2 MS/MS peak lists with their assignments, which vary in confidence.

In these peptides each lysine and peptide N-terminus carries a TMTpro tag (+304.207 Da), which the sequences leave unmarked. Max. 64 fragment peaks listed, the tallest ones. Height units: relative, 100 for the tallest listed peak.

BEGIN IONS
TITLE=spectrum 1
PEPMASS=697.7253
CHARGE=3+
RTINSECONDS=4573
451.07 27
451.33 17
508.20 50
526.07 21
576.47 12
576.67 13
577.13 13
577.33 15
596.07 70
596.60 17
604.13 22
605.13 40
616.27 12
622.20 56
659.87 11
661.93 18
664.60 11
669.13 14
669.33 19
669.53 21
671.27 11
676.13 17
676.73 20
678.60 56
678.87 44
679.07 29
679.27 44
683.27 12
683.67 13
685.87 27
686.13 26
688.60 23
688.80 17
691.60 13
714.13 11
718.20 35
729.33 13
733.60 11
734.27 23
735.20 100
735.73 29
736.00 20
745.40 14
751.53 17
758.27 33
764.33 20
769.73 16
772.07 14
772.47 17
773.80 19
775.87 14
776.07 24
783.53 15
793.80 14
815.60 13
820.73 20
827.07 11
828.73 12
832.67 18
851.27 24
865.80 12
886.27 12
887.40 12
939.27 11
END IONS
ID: MM[+15.9949]QINLTGFLNGK
P(correct): 60%
Could also be: M[+15.9949]MQINLTGFLNGK (confidence 35%)
Taxon: Homo sapiens
Observed mass: 2090.154 Da
Ion assignments under the best match: 451.07 = y(1)+ | 508.20 = y(2)+ | 622.20 = y(3)+ | 939.27 = y(6)+ | 576.67 = b(7)++ | 605.13 = b(8)++ | 678.60 = b(9)++ | 820.73 = b(12)++ | 596.07 = b(8)-H2O++ | 735.20 = y(4)+ or b(10)++

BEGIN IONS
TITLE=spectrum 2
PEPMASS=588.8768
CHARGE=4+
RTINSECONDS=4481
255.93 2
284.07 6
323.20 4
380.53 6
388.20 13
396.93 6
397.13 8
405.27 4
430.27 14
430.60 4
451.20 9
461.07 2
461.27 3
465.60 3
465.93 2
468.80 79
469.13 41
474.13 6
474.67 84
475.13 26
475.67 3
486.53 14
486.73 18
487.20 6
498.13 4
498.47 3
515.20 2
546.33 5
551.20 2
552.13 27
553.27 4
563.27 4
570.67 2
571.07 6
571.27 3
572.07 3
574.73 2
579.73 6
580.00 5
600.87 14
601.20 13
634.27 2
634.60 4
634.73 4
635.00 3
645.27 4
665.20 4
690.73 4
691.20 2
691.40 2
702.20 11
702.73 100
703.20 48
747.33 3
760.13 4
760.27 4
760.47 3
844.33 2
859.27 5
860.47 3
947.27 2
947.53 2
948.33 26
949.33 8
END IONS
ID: VNLEVIKPWITK
P(correct): 99%
Taxon: Homo sapiens
Observed mass: 2351.478 Da
Ion assignments: 451.20 = y(1)+ | 552.13 = y(2)+ | 665.20 = y(3)+ | 948.33 = y(5)+ | 474.67 = y(5)++ | 690.73 = y(6)++ | 747.33 = y(7)++ | 760.13 = b(4)+ | 859.27 = b(5)+ | 430.27 = b(5)++ | 486.73 = b(6)++ | 702.73 = b(7)++ | 553.27 = y(2)+ M+1 | 860.47 = b(5)+ M+1 | 949.33 = y(5)+ M+1

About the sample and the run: The biological source of the sample is Homo sapiens. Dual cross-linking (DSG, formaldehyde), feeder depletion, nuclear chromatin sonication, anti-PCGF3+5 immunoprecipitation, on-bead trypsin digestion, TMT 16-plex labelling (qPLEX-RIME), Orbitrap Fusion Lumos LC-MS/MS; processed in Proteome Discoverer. Recorded for this sample: material: pluripotent stem cell chromatin; extract: anti-PCGF3+5 chromatin immunoprecipitation (RIME). Enzyme: trypsin. These are CID spectra acquired on Orbitrap Fusion Lumos. Low-resolution MS/MS; allow 0.5 m/z on fragment masses.